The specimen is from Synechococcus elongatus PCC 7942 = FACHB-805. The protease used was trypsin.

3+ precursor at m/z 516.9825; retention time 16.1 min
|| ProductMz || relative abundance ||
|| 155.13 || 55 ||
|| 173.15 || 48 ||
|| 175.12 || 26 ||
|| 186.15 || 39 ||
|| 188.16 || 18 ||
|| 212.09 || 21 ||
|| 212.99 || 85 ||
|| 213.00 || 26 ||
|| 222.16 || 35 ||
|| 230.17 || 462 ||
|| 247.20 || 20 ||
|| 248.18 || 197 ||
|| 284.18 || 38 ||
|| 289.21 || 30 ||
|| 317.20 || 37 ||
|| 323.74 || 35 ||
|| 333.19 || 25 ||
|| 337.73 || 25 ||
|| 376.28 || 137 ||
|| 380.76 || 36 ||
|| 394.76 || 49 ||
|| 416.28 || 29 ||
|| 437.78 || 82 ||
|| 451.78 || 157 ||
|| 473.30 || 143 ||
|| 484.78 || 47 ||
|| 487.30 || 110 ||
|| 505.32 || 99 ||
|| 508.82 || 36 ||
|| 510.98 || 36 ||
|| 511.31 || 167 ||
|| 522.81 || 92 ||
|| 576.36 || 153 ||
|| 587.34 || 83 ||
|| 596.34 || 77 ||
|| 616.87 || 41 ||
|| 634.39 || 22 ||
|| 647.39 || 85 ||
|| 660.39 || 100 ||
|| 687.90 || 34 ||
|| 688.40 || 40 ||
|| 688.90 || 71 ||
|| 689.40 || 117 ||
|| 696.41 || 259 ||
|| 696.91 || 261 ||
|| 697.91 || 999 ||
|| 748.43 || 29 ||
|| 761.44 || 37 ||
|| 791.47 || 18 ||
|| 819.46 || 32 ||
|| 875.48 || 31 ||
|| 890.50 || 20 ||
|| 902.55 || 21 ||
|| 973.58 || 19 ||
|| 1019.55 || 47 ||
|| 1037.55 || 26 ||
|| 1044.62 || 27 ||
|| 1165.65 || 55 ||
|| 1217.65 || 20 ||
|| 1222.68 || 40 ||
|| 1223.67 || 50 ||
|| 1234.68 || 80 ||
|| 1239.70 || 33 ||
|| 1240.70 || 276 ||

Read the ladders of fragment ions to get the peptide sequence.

For the precursor at m/z 516.9825 in charge state 3+, the neutral mass is 1547.926 Da.

Start at 19.018 (water plus a proton) and follow the y series from the C-terminus:
y1 376.28: +357.26 = K(+229.16)
y2 505.32: +129.04 = E
y3 576.36: +71.04 = A
y4 647.39: +71.03 = A
y5 761.44: +114.05 = N
y6 875.48: +114.04 = N
How far from the last y ion to MH+? 673.45 = a gap, perhaps K(+229.16) + S, after taking off the terminal +229.16

Take a proton (1.007) as the start and read the b series from the N-terminus:
b1 317.20: +316.19 = S with the terminal +229.16
b(n) 902.55: +585.35 = an unassigned stretch
b(n) 973.58: +71.03 = A
b(n) 1044.62: +71.04 = A
Taking water and the last b ion from MH+ leaves 486.30 = a gap, perhaps E + K(+229.16)

Joining the ladders at b 317.20 and y 875.48: 357.26 = K(+229.16)

The peptide in the match is [TMT6plex]-SK[TMT6plex]NNAAEK[TMT6plex], at 1547.924 Da by calculation.

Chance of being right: 99%
Assignments:
intact tag 230.17
a1 289.21
b1 317.20
b2^2 337.73
y1 376.28
b3^2 394.76
b4^2 451.78
b5^2 487.30
y2 505.32
prec-H2O^3 510.98
prec-NH3^3 511.31
b6^2 522.81
y3 576.36
b7^2 587.34
y7^2 616.87
y4 647.39
y5 761.44
y6 875.48
b4 902.55
b5 973.58
b6 1044.62